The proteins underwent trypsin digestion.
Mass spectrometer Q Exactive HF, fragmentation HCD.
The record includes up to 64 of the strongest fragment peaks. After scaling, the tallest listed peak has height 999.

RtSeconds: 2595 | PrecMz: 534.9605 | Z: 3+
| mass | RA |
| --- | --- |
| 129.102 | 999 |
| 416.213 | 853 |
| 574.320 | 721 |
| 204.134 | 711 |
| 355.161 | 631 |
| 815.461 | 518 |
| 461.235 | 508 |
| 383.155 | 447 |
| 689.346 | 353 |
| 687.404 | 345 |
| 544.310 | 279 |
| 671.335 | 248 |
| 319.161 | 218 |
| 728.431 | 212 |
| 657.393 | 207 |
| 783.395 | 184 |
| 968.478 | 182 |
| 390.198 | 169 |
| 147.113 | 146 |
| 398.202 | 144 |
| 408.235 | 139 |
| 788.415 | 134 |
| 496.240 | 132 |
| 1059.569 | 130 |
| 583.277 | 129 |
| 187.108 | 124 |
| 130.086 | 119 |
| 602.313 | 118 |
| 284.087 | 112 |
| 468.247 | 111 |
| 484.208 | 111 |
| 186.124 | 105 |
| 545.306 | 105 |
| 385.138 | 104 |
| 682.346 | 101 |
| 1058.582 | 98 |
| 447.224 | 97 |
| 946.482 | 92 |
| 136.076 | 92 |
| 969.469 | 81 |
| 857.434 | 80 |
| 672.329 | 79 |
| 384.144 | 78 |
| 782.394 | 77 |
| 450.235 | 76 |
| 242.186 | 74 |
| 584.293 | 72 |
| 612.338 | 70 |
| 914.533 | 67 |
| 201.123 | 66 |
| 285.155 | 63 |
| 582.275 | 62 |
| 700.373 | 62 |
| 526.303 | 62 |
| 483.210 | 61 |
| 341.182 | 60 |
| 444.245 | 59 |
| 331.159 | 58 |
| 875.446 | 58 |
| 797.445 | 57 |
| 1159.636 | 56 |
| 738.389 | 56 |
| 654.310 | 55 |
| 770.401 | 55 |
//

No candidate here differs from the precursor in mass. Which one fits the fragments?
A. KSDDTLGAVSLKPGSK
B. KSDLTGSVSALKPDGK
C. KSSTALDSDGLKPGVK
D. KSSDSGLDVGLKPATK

Answer: B

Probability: 99%
Fragment assignments:
- y1-H2O, 129.102
- y4, 416.213
- a6, 574.320
- y2, 204.134
- y8, 815.461
- b7, 689.346
- y5, 544.310
- b7-H2O, 671.335
- y3, 319.161
- y7, 728.431
- y6, 657.393
- y1, 147.113
- y4-H2O, 398.202
- y8^2+, 408.235
- b8, 788.415
- b11, 1059.569
- y2-NH3, 187.108
- y1-NH3, 130.086
- b6, 602.313
- y2-H2O, 186.124
- y11, 1058.582
- b10, 946.482
- b9-H2O, 857.434
- int LK, 242.186
- y9, 914.533
- b14^2+, 700.373
- y5-H2O, 526.303
- int KPD, 341.182
- b4, 444.245
- b3, 331.159
- b9, 875.446
- y8-H2O, 797.445
- y12, 1159.636
- b8-H2O, 770.401